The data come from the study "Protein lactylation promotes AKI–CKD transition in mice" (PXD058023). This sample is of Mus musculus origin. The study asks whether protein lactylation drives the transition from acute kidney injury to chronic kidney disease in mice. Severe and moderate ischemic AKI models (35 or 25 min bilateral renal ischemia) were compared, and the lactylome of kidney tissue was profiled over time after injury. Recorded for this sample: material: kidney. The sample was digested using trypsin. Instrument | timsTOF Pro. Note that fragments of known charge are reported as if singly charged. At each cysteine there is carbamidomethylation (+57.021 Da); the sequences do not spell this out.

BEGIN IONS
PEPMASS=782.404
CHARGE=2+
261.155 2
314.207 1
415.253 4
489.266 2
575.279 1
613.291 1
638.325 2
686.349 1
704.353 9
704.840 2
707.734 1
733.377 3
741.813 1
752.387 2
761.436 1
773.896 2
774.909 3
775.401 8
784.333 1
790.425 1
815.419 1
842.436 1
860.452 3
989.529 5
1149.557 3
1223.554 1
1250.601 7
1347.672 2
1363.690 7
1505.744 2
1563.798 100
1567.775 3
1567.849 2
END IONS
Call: VTITCK[hydroxyisobutyryl]ASQDINK
Match confidence: probable, 90%
Modified residues: hydroxyisobutyrylation on K6
Elemental formula: C65H114N18O24S
Calculated monoisotopic mass: 1562.7974 Da
Matched intensity: 84%
Bond coverage: 8 of 12
Observed mass: 1562.793 Da
Residues the ladder does not order: V1-T2, S8-Q9, D10-I11, N12-K13
Peak assignments:
- 261.155: y2
- 314.207: b3
- 415.253: b4
- 489.266: y4
- 575.279: b5
- 686.349: y6-H2O
- 704.353: y6
- 773.896: precursor-NH3^2
- 775.401: y7
- 842.436: b7-H2O
- 860.452: b7
- 989.529: y8
- 1149.557: y9
- 1250.601: y10
- 1363.690: y11
- 1563.798: precursor